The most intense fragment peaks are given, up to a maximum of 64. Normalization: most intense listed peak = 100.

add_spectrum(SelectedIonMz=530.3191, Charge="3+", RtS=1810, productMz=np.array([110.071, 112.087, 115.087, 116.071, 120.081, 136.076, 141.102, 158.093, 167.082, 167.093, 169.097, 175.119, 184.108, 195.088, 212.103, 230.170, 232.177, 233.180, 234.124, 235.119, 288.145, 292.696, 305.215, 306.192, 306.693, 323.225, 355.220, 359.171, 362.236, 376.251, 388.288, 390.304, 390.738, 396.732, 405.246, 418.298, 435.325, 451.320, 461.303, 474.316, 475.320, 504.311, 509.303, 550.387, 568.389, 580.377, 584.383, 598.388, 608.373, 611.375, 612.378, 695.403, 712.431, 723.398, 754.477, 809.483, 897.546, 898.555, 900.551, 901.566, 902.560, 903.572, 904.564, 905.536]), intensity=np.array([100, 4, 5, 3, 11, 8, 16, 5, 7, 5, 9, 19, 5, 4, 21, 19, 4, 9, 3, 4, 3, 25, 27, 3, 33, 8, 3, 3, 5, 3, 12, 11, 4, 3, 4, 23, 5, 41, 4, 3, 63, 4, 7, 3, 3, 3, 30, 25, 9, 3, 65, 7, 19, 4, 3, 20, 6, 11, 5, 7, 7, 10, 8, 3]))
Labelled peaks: y1 +K[TMTpro] (451.320) | y2 +F (598.388) | y3 +N (712.431) | y4 +P (809.483) | y4++ (405.246) | b1 +[TMTpro]-I (418.298) | b2 +G (475.320) | b3 +H (612.378) | b3++ (306.693) | b4++ +P (355.220) | b5++ +A (390.738) | y2-H2O (580.377) | y3-NH3 (695.403) | y4-NH3++ (396.732) | a1 (390.304) | a3 (584.383) | int. PA-CO (141.102) | int. GH-CO (167.093) | int. PA (169.097) | int. PN-CO (184.108) | int. GH (195.088) | int. PN (212.103) | int. HP (235.119) | int. PNF (359.171) | Imm-H (110.071) | Imm-F (120.081) | tag ion (305.215)
Matches: {"[TMTpro]-IGHPAPNFK[TMTpro]": 0.99}
Modifications: a TMTpro tag on the N-terminus and a TMTpro tag on K9 | Molecular formula: C62[13C]14H119N15[15N]4O17 | Precursor error: -1.7 ppm | Intensity explained: 69% | Bond coverage: 8 of 8 | Protein match: Peroxiredoxin-1 (PRDX1, Q06830) | Protein's organism: Homo sapiens | Neutral mass: 1587.935 Da | Order not shown by the fragments: none

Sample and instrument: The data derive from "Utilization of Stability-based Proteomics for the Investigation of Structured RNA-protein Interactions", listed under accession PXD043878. The sample comes from Homo sapiens. Sample conditions: strain: LNCaP; material: nuclear lysate. The peptides result from digestion with trypsin. MS/MS on Orbitrap Exploris 480, fragmentation by HCD.